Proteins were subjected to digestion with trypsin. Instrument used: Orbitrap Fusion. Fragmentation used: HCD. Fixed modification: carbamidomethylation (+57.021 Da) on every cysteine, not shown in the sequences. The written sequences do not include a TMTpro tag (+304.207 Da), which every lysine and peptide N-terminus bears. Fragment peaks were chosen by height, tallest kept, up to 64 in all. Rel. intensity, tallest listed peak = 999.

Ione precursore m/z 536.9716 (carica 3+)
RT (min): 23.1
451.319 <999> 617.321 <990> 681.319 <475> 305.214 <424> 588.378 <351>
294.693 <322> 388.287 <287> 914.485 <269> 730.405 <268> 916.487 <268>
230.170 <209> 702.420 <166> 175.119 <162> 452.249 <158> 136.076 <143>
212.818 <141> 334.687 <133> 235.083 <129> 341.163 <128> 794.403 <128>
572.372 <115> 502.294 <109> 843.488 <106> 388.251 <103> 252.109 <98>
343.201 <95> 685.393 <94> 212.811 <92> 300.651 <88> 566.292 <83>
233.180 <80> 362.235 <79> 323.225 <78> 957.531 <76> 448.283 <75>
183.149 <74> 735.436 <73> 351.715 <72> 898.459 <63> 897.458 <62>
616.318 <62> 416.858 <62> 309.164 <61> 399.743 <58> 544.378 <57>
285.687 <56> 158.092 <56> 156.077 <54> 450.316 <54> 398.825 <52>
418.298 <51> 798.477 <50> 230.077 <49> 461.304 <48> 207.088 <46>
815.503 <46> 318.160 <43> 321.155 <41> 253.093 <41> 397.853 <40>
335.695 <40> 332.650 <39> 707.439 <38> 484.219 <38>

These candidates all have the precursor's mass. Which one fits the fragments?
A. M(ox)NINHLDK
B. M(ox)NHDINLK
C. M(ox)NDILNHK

C, i.e. M(ox)NDILNHK.

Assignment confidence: high
Peak assignments: [(451.319, "y1+ +K"), (588.378, "y2+ +H"), (294.693, "y2++"), (702.420, "y3+ +N"), (351.715, "y3++"), (815.503, "y4+ +L"), (452.249, "b1+ +M(ox)"), (566.292, "b2+ +N"), (681.319, "b3+ +D"), (794.403, "b4+ +I"), (685.393, "y3-NH3+"), (343.201, "y3-NH3++"), (798.477, "y4-NH3+"), (399.743, "y4-NH3++"), (502.294, "b2-CH4SO+"), (617.321, "b3-CH4SO+"), (730.405, "b4-CH4SO+"), (843.488, "b5-CH4SO+"), (957.531, "b6-CH4SO+"), (305.214, "tag ion")]